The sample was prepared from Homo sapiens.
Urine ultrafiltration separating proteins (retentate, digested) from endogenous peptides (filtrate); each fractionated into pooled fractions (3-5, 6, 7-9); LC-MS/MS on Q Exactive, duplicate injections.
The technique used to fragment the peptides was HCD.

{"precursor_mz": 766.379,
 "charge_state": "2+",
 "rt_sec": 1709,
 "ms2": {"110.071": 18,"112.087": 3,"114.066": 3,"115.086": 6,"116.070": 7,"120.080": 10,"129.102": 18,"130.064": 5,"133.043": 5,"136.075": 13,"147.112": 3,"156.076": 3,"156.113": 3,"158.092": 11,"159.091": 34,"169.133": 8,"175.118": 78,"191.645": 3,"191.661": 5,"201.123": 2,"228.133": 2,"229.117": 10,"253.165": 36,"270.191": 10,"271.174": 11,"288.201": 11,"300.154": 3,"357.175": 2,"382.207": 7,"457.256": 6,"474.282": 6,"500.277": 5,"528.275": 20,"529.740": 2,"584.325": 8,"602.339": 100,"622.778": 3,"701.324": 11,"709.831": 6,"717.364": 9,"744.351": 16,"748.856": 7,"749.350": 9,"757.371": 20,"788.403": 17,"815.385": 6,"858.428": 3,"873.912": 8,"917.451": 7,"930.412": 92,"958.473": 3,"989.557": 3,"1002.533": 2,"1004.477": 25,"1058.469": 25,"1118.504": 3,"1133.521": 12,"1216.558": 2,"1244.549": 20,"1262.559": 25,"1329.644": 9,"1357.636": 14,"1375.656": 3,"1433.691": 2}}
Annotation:
* 112.087 = imm(R-NH3)
* 158.092 = y1-NH3
* 159.091 = imm(W)
* 175.118 = y1
* 253.165 = b2-NH3
* 270.191 = b2
* 271.174 = y2-NH3
* 288.201 = y2
* 382.207 = b3-NH3
* 457.256 = y3-NH3
* 474.282 = y3
* 500.277 = a4
* 528.275 = b4
* 529.740 = b9++
* 584.325 = y4-H2O
* 602.339 = y4
* 622.778 = b10++
* 701.324 = y11-NH3++
* 709.831 = y11++
* 717.364 = y5
* 744.351 = b6
* 757.371 = parent-H2O++
* 788.403 = y6
* 815.385 = b7
* 917.451 = y7
* 930.412 = b8
* 1004.477 = y8
* 1058.469 = b9
* 1133.521 = y9
* 1216.558 = a10
* 1244.549 = b10
* 1262.559 = y10
* 1329.644 = a11
* 1357.636 = b11
Match: LREESEADQWLR
Probability: 0.99
Mods: none
Calculated monoisotopic mass: 1530.7427 Da
Matched intensity: 79%
Protein match: Ubiquinol-cytochrome c reductase complex assembly factor 4 (UQCC4, Q4G0I0)
Species: Homo sapiens
Measured neutral mass: 1530.743 Da